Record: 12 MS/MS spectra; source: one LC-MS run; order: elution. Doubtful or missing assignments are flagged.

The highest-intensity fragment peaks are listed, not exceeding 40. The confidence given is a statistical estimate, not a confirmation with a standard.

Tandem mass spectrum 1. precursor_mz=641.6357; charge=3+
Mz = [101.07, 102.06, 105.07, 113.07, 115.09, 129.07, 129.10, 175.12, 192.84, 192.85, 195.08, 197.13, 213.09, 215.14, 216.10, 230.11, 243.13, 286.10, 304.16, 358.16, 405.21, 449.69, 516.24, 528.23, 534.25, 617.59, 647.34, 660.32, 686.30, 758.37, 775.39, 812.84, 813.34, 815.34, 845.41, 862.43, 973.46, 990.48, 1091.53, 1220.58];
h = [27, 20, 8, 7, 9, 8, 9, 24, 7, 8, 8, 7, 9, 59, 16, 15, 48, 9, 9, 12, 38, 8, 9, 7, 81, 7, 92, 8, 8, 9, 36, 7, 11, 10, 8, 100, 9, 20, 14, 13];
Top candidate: LEDSTR(cit)ETQSQLETER
Certainty: 0.99
Could also be: none found
Mods: citrullination on R6
Peak assignments:
m/z 101.07: imm(Q)
m/z 102.06: imm(E)
m/z 175.12: y1
m/z 215.14: a2
m/z 216.10: int. QS
m/z 230.11: int. TQ
m/z 243.13: b2
m/z 304.16: y2
m/z 358.16: b3
m/z 405.21: y3
m/z 516.24: y4-H2O
m/z 528.23: b5-H2O
m/z 534.25: y4
m/z 647.34: y5
m/z 686.30: b6-NH3
m/z 758.37: y6-NH3
m/z 775.39: y6
m/z 815.34: b7-NH3
m/z 845.41: y7-NH3
m/z 862.43: y7
m/z 973.46: y8-NH3
m/z 990.48: y8
m/z 1091.53: y9
m/z 1220.58: y10

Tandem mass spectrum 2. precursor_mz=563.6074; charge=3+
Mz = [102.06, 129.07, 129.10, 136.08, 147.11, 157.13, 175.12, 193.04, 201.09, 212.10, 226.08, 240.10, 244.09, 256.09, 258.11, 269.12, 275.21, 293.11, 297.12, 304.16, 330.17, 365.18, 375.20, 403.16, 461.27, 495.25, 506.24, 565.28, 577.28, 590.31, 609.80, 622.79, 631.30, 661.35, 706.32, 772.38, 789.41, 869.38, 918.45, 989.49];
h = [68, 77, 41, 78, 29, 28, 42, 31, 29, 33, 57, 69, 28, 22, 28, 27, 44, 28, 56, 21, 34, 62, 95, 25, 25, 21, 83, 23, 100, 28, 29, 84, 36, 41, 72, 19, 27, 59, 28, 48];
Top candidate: ENALDR(cit)AEQAEADKK
Certainty: 0.98
Could also be: none found
Mods: citrullination on R6
Peak assignments:
m/z 102.06: a1
m/z 129.10: y1-H2O
m/z 147.11: y1
m/z 226.08: b2-H2O
m/z 244.09: b2
m/z 275.21: y2
m/z 297.12: b3-H2O
m/z 461.27: y4
m/z 495.25: y9²⁺
m/z 565.28: y10-NH3²⁺
m/z 590.31: y5
m/z 622.79: y11-NH3²⁺
m/z 631.30: y11²⁺
m/z 661.35: y6
m/z 772.38: y7-NH3
m/z 789.41: y7
m/z 918.45: y8
m/z 989.49: y9

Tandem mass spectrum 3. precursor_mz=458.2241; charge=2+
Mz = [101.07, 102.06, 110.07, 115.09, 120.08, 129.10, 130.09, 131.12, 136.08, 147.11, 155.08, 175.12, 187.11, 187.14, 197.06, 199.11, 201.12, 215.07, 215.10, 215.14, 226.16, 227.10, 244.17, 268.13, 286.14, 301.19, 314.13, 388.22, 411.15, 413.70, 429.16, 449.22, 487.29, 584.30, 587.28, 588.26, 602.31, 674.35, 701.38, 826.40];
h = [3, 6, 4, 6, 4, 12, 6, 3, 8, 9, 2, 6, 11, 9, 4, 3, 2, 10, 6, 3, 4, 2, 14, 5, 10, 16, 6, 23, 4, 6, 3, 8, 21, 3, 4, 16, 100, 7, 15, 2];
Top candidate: (ac)-GDVDVSGPK
Certainty: 0.99
Could also be: none found
Mods: acetylation on the N-terminus
Peak assignments:
m/z 129.10: y1-H2O
m/z 130.09: y1-NH3
m/z 147.11: y1
m/z 155.08: int. GP
m/z 187.11: int. VS
m/z 197.06: b2-H2O
m/z 215.07: b2
m/z 215.10: int. DV
m/z 226.16: y2-H2O
m/z 244.17: y2
m/z 286.14: a3
m/z 301.19: y3
m/z 314.13: b3
m/z 388.22: y4
m/z 411.15: b4-H2O
m/z 429.16: b4
m/z 449.22: precursor-H2O²⁺
m/z 487.29: y5
m/z 584.30: y6-H2O
m/z 602.31: y6
m/z 701.38: y7

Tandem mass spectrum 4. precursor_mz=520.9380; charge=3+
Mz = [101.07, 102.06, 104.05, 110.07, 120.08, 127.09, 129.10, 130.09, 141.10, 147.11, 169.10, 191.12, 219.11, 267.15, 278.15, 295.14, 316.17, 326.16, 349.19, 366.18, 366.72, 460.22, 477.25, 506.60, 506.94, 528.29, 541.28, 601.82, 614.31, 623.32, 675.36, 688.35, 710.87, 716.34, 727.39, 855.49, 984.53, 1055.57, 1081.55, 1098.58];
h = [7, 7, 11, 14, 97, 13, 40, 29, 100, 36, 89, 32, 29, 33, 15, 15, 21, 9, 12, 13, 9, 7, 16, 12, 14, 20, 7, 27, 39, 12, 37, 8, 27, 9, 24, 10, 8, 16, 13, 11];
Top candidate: (carb)-PAFFAEKLHQAMK
Certainty: 0.99
Could also be: none found
Mods: carbamylation on the N-terminus
Peak assignments:
m/z 101.07: imm(Q)
m/z 102.06: imm(E)
m/z 104.05: imm(M)
m/z 110.07: imm(H)
m/z 120.08: imm(F)
m/z 129.10: y1-H2O
m/z 130.09: y1-NH3
m/z 147.11: y1
m/z 191.12: int. AF-CO
m/z 219.11: int. AF
m/z 267.15: int. FF-CO
m/z 278.15: y2
m/z 295.14: int. FF
m/z 349.19: y3
m/z 366.18: int. AFF
m/z 460.22: y4-NH3
m/z 477.25: y4
m/z 528.29: y9²⁺
m/z 601.82: y10²⁺
m/z 614.31: y5
m/z 675.36: y11²⁺
m/z 710.87: y12²⁺
m/z 727.39: y6
m/z 855.49: y7
m/z 984.53: y8
m/z 1055.57: y9

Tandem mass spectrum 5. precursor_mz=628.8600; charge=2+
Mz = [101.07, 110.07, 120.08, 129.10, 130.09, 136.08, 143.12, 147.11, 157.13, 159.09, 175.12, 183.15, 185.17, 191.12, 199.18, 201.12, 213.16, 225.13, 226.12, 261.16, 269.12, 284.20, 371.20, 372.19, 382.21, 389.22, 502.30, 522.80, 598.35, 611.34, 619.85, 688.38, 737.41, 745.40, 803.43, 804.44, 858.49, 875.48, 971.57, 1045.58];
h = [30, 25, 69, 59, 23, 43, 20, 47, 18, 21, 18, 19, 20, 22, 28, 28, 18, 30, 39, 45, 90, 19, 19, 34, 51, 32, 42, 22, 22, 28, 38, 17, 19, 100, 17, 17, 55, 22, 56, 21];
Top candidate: QR(cit)LLGWIQNK
Certainty: 0.85
Could also be: Q(deam)RLLGWIQNK, probability 0.15
Mods: citrullination on R2
Peak assignments under the best match:
m/z 101.07: a1
m/z 129.10: y1-H2O
m/z 130.09: y1-NH3
m/z 147.11: y1
m/z 159.09: imm(W)
m/z 261.16: y2
m/z 269.12: b2-NH3
m/z 284.20: int. LLG
m/z 371.20: y3-H2O
m/z 372.19: y3-NH3
m/z 382.21: b3-NH3
m/z 389.22: y3
m/z 502.30: y4
m/z 619.85: precursor-H2O²⁺
m/z 688.38: y5
m/z 737.41: b6-H2O
m/z 745.40: y6
m/z 858.49: y7
m/z 971.57: y8

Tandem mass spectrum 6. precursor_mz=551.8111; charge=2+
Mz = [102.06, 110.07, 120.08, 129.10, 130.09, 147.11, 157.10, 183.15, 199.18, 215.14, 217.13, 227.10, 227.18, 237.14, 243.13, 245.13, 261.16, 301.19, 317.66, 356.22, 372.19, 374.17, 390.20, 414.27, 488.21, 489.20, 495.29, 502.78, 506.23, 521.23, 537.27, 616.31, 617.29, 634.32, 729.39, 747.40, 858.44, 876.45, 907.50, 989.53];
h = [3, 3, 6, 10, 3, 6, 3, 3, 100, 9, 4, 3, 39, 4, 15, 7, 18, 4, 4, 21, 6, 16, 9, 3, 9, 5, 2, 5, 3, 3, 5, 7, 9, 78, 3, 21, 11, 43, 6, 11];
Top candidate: IIELPFQ(deam)NK
Certainty: 0.98
Could also be: none found
Mods: deamidation on Q7
Peak assignments:
m/z 102.06: imm(E)
m/z 120.08: imm(F)
m/z 129.10: y1-H2O
m/z 130.09: y1-NH3
m/z 147.11: y1
m/z 199.18: a2
m/z 215.14: int. IE-CO
m/z 217.13: int. PF-CO
m/z 227.18: b2
m/z 243.13: int. IE
m/z 245.13: int. PF
m/z 261.16: y2
m/z 317.66: y5²⁺
m/z 356.22: b3
m/z 372.19: y3-H2O
m/z 374.17: int. PFQ(deam)
m/z 390.20: y3
m/z 488.21: int. PFQ(deam)N
m/z 537.27: y4
m/z 617.29: y5-NH3
m/z 634.32: y5
m/z 747.40: y6
m/z 858.44: y7-H2O
m/z 876.45: y7
m/z 989.53: y8

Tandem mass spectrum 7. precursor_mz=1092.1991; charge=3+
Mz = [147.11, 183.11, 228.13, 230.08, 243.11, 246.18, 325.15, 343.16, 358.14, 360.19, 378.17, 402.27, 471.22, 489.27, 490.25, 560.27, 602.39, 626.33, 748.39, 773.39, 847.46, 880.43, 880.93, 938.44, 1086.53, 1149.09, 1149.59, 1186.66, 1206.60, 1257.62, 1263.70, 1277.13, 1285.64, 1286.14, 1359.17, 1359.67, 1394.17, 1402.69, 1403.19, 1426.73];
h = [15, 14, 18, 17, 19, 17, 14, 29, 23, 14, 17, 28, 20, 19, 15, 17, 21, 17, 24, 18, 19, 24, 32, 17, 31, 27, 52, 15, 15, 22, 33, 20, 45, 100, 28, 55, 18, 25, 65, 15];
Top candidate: LNN(deam)QSFGTDLPLVDHQVEEHNIFHNEVK
Certainty: 0.75
Could also be: LNNQ(deam)SFGTDLPLVDHQVEEHNIFHNEVK, probability 0.10; LN(deam)NQSFGTDLPLVDHQVEEHNIFHNEVK, probability 0.05
Peak assignments under the best match:
m/z 147.11: y1
m/z 228.13: b2
m/z 246.18: y2
m/z 325.15: b3-H2O
m/z 343.16: b3
m/z 358.14: int. NN(deam)Q
m/z 471.22: b4
m/z 489.27: y4
m/z 626.33: y5
m/z 773.39: y6
m/z 880.43: y14²⁺
m/z 880.93: y14²⁺+i
m/z 1086.53: precursor-NH3³⁺
m/z 1149.09: y19²⁺
m/z 1149.59: y19²⁺+i
m/z 1206.60: y20²⁺
m/z 1277.13: y22-NH3²⁺
m/z 1285.64: y22²⁺
m/z 1286.14: y22²⁺+i
m/z 1359.17: y23²⁺
m/z 1359.67: y23²⁺+i
m/z 1394.17: y24-NH3²⁺
m/z 1402.69: y24²⁺
m/z 1403.19: y24²⁺+i

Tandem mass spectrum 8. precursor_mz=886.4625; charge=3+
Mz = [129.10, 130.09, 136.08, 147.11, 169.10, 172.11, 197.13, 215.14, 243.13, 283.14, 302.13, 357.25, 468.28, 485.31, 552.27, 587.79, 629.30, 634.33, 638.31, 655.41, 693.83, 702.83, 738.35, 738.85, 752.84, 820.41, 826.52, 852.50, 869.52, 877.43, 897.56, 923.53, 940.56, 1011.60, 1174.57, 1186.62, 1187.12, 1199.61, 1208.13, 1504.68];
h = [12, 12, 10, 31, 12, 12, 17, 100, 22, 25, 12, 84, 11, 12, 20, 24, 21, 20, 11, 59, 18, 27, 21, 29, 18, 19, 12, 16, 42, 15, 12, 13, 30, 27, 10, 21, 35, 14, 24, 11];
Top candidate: ELPGQTLHWGPEATEAAGRGLQ(deam)PLK
Certainty: 0.55
Could also be: ELPGQTLHWGPEATEAAGR(cit)GLQPLK, probability 0.35
Peak assignments under the best match:
m/z 129.10: y1-H2O
m/z 130.09: y1-NH3
m/z 147.11: y1
m/z 215.14: a2
m/z 243.13: b2
m/z 283.14: int. PGQ
m/z 302.13: int. EAT
m/z 357.25: y3
m/z 468.28: y4-H2O
m/z 634.33: int. PGQTLH
m/z 852.50: y8-NH3
m/z 869.52: y8
m/z 923.53: y9-NH3
m/z 940.56: y9
m/z 1011.60: y10
m/z 1208.13: y23²⁺

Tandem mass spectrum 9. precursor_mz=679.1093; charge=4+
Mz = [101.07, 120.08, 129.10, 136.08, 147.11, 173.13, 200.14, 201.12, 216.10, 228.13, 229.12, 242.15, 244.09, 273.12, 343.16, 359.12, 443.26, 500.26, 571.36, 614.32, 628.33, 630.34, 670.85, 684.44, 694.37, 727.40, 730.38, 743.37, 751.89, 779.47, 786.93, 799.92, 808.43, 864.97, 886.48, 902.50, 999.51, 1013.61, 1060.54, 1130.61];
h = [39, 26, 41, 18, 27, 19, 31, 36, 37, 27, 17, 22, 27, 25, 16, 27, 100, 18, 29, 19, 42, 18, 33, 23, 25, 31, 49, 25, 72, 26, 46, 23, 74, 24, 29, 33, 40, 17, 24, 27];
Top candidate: LSLQDAVSQGVIDQ(deam)DMATRLKPAQK
Certainty: 0.65
Could also be: LSLQDAVSQGVIDQDMATR(cit)LKPAQK, probability 0.25; LSLQDAVSQGVIDQDMATRLKPAQ(deam)K, probability 0.10
Peak assignments under the best match:
m/z 101.07: imm(Q)
m/z 129.10: y1-H2O
m/z 147.11: y1
m/z 173.13: a2
m/z 201.12: b2
m/z 216.10: int. SQ
m/z 229.12: int. ID
m/z 242.15: int. LQ
m/z 244.09: int. QD
m/z 273.12: int. SQG
m/z 443.26: y4
m/z 571.36: y5
m/z 628.33: b6
m/z 684.44: y6
m/z 694.37: y12²⁺
m/z 727.40: b7
m/z 743.37: y13-NH3²⁺
m/z 751.89: y13²⁺
m/z 799.92: y14-NH3²⁺
m/z 808.43: y14²⁺
m/z 886.48: y16²⁺
m/z 999.51: b10

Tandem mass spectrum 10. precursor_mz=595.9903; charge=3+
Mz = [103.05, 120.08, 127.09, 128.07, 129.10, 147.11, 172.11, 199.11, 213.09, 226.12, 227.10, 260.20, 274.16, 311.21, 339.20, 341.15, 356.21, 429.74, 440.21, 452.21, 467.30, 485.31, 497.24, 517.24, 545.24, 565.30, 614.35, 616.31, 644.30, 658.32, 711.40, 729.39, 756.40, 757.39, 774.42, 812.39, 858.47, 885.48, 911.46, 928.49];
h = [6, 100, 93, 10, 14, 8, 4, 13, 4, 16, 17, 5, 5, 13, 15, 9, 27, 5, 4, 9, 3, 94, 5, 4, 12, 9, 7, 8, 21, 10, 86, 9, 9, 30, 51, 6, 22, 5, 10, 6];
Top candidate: VPDQGFIK(carb)FPEPGAIK
Certainty: 0.85
Could also be: (carb)-VPDQGFIKFPEPGAIK, probability 0.15
Mods: carbamylation on K8
Peak assignments under the best match:
m/z 120.08: imm(F)
m/z 129.10: y1-H2O
m/z 147.11: y1
m/z 199.11: int. PE-CO
m/z 213.09: int. PD
m/z 226.12: int. PGA
m/z 227.10: int. PE
m/z 260.20: y2
m/z 339.20: int. PGAI
m/z 341.15: int. PDQ
m/z 356.21: y7²⁺
m/z 429.74: y8²⁺
m/z 440.21: b4
m/z 452.21: int. PEPGA
m/z 485.31: y5
m/z 497.24: b5
m/z 545.24: int. PDQGF
m/z 565.30: int. PEPGAI
m/z 614.35: y6
m/z 616.31: a6
m/z 644.30: b6
m/z 658.32: int. PDQGFI
m/z 711.40: y7
m/z 729.39: y13-NH3²⁺
m/z 757.39: b7
m/z 858.47: y8
m/z 911.46: b8-NH3
m/z 928.49: b8

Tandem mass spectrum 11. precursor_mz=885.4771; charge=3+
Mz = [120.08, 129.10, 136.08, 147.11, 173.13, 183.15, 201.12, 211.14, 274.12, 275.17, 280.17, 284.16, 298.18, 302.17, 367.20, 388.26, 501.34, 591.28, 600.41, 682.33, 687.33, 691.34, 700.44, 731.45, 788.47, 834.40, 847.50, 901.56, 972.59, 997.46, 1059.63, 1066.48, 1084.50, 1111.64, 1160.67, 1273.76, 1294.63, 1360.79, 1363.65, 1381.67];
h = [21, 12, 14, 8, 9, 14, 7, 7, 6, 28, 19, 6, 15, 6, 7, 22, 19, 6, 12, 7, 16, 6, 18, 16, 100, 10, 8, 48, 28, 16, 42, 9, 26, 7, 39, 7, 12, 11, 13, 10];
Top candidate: SKEN(deam)NIFYSPISITSALGMVLLGAK
Certainty: 0.50
Could also be: SKENN(deam)IFYSPISITSALGMVLLGAK, probability 0.45
Peak assignments under the best match:
m/z 120.08: imm(F)
m/z 129.10: y1-H2O
m/z 136.08: imm(Y)
m/z 147.11: y1
m/z 183.15: int. PI-CO
m/z 201.12: y2-NH3
m/z 211.14: int. PI
m/z 275.17: y3
m/z 280.17: int. SPI-H2O
m/z 284.16: int. SIT-H2O
m/z 298.18: int. SPI
m/z 302.17: int. SIT
m/z 388.26: y4
m/z 501.34: y5
m/z 591.28: b10²⁺
m/z 600.41: y6
m/z 682.33: b12-H2O²⁺
m/z 687.33: b6
m/z 691.34: b12²⁺
m/z 731.45: y7
m/z 788.47: y8
m/z 834.40: b7
m/z 901.56: y9
m/z 972.59: y10
m/z 997.46: b8
m/z 1059.63: y11
m/z 1066.48: b9-H2O
m/z 1084.50: b9
m/z 1160.67: y12
m/z 1273.76: y13
m/z 1294.63: b11
m/z 1360.79: y14
m/z 1363.65: b12-H2O
m/z 1381.67: b12

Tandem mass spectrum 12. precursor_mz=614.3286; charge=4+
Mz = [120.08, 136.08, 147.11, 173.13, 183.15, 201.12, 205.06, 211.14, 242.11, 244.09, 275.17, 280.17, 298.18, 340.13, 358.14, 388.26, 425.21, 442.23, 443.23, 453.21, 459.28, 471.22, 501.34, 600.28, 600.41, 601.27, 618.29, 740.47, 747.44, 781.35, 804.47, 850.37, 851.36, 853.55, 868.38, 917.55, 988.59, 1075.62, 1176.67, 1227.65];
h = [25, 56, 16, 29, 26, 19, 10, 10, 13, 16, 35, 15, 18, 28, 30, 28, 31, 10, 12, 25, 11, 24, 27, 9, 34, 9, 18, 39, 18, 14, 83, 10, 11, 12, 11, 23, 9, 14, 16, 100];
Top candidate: ENNIFYSPISITSALGM(ox)VLLGAK
Certainty: 0.99
Could also be: none found
Mods: oxidation on M17
Peak assignments:
m/z 120.08: imm(F)
m/z 136.08: imm(Y)
m/z 147.11: y1
m/z 183.15: int. PI-CO
m/z 201.12: y2-NH3
m/z 205.06: int. GM(ox)
m/z 211.14: int. PI
m/z 244.09: b2
m/z 275.17: y3
m/z 280.17: int. SPI-H2O
m/z 298.18: int. SPI
m/z 340.13: b3-H2O
m/z 358.14: b3
m/z 388.26: y4
m/z 443.23: a4
m/z 453.21: b4-H2O
m/z 459.28: y9²⁺
m/z 471.22: b4
m/z 501.34: y5
m/z 600.28: b5-H2O
m/z 600.41: y6
m/z 601.27: b5-NH3
m/z 618.29: b5
m/z 740.47: y8-CH4SO
m/z 747.44: y7
m/z 781.35: b6
m/z 804.47: y8
m/z 850.37: b7-H2O
m/z 851.36: b7-NH3
m/z 853.55: y9-CH4SO
m/z 868.38: b7
m/z 917.55: y9
m/z 988.59: y10
m/z 1075.62: y11
m/z 1176.67: y12
m/z 1227.65: precursor²⁺

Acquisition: Biological source: Homo sapiens. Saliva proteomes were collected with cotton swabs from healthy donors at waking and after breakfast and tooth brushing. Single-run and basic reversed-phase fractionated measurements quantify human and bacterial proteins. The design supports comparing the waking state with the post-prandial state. Conditions of this sample: material: saliva; clinical group: healthy; fraction: 6. Cleavage enzyme: trypsin. Fragmented by HCD.